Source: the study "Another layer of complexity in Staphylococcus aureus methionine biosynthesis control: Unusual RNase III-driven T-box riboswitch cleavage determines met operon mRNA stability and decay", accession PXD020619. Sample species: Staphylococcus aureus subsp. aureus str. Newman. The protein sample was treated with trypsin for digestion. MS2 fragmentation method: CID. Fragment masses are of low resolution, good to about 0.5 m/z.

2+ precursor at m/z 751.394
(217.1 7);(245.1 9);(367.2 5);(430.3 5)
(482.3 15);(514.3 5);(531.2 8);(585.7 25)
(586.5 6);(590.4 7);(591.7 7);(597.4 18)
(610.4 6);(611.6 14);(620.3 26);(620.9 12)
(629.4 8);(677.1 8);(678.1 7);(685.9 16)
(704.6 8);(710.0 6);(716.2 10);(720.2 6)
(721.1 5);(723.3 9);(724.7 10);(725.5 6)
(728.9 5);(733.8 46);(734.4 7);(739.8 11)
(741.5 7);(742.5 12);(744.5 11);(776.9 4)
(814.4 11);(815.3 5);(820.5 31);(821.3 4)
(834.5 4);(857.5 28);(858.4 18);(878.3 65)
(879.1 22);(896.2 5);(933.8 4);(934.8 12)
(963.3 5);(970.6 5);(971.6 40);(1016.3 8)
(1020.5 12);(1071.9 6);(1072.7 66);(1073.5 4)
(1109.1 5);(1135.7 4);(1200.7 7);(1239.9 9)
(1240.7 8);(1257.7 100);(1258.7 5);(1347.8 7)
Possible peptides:
1. MIGQTNLFDDVLK[Label:13C(6)15N(2)] | 0.99
Chemical formula: C60[13C]6H108N14[15N]2O21S
Bonds covered: 11 of 12
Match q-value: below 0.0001
Source protein: Uncharacterized protein (NWMN_1244, A0A0H3K8I0)
Organism: Staphylococcus aureus
Neutral mass: 1500.773 Da
Order taken from the database: V11-L12
Matched peaks:
(217.1 7) <a2>;(245.1 9) <b2>;(367.2 5) <y3>;(430.3 5) <b4>
(482.3 15) <y4>;(514.3 5) <b5-NH3>;(531.2 8) <b5>;(585.7 25) <unknown>
(586.5 6) <unknown>;(590.4 7) <unknown>;(591.7 7) <unknown>;(597.4 18) <y5>
(610.4 6) <unknown>;(611.6 14) <unknown>;(620.3 26) <unknown>;(620.9 12) <unknown>
(629.4 8) <y11++>;(677.1 8) <y12-H2O++>;(678.1 7) <unknown>;(685.9 16) <y12++>
(704.6 8) <unknown>;(710.0 6) <unknown>;(716.2 10) <unknown>;(720.2 6) <unknown>
(721.1 5) <unknown>;(723.3 9) <unknown>;(724.7 10) <unknown>;(725.5 6) <unknown>
(728.9 5) <unknown>;(733.8 46) <unknown>;(734.4 7) <unknown>;(739.8 11) <unknown>
(741.5 7) <b7-NH3>;(742.5 12) <precursor-H2O++>;(744.5 11) <y6>;(776.9 4) <unknown>
(814.4 11) <unknown>;(815.3 5) <unknown>;(820.5 31) <unknown>;(821.3 4) <unknown>
(834.5 4) <unknown>;(857.5 28) <y7>;(858.4 18) <y7 isotope>;(878.3 65) <unknown>
(879.1 22) <unknown>;(896.2 5) <unknown>;(933.8 4) <unknown>;(934.8 12) <unknown>
(963.3 5) <unknown>;(970.6 5) <unknown>;(971.6 40) <y8>;(1016.3 8) <unknown>
(1020.5 12) <b9>;(1071.9 6) <unknown>;(1072.7 66) <y9>;(1073.5 4) <y9 isotope>
(1109.1 5) <unknown>;(1135.7 4) <b10>;(1200.7 7) <y10>;(1239.9 9) <unknown>
(1240.7 8) <unknown>;(1257.7 100) <y11>;(1258.7 5) <y11 isotope>;(1347.8 7) <b12>